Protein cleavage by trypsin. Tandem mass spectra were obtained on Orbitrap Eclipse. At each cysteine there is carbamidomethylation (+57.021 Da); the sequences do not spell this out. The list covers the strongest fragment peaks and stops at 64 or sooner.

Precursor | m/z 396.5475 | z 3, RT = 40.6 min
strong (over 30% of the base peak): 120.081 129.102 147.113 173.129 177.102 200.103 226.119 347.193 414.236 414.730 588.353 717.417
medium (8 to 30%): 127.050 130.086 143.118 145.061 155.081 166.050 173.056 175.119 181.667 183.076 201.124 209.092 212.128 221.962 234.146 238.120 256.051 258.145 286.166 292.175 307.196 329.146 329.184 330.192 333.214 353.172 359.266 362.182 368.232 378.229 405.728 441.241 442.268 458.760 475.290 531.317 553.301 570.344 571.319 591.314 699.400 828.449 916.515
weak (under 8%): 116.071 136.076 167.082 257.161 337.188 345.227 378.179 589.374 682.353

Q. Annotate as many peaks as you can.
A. {"147.113": "y1 +K", "347.193": "y3 +AE", "475.290": "y4 +K", "717.417": "y6 +EL", "916.515": "y8 +AQ", "458.760": "y8 2+", "173.056": "b2 +DG", "129.102": "y1-H2O", "130.086": "y1-NH3", "258.145": "y2-H2O", "329.184": "y3-H2O", "699.400": "y6-H2O", "828.449": "y7-NH3", "414.236": "y7-H2O 2+", "414.730": "y7-NH3 2+", "145.061": "a2", "329.146": "int AQE", "442.268": "int ELKA"}

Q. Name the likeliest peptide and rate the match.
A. DGVAQELKAEK
Conf.: confident

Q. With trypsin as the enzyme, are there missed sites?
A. 1, on the C-terminal side of K8.

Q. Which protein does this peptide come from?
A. Dihydrolipoyl dehydrogenase (lpdC, P9WHH9), residues 252 to 262.